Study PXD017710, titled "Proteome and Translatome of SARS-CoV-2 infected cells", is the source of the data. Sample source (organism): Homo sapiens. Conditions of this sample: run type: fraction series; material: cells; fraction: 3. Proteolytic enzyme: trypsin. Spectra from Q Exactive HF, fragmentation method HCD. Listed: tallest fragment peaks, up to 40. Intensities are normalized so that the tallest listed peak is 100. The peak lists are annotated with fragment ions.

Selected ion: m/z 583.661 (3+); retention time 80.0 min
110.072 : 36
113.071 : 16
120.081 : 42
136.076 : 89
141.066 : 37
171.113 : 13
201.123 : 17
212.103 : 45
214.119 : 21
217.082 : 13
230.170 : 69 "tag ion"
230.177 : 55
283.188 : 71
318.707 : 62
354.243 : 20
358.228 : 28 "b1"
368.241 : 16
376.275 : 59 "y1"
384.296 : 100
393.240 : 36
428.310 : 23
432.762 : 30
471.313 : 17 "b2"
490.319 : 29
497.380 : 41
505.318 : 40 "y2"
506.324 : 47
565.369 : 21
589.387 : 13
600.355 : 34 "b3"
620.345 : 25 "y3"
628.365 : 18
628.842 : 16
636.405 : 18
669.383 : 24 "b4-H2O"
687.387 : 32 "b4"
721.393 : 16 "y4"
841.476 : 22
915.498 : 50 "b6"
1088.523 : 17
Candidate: [TMT6plex]-QLESLDLTDEK[TMT6plex]
Reliability: confident
Alternative assignments: none
Mods: a TMT 6/10/11-plex tag on the N-terminus and a TMT 6/10/11-plex tag on K11 | Formula: C70[13C]8H131N15[15N]2O27 | Monoisotopic mass: 1747.9609 Da | Protein match: Protein FAM118B (FAM118B, Q9BPY3) | Location: 178-188 | Organism: Homo sapiens | Neutral mass: 1747.961 Da | Order not fixed by the main ion series: L5-D6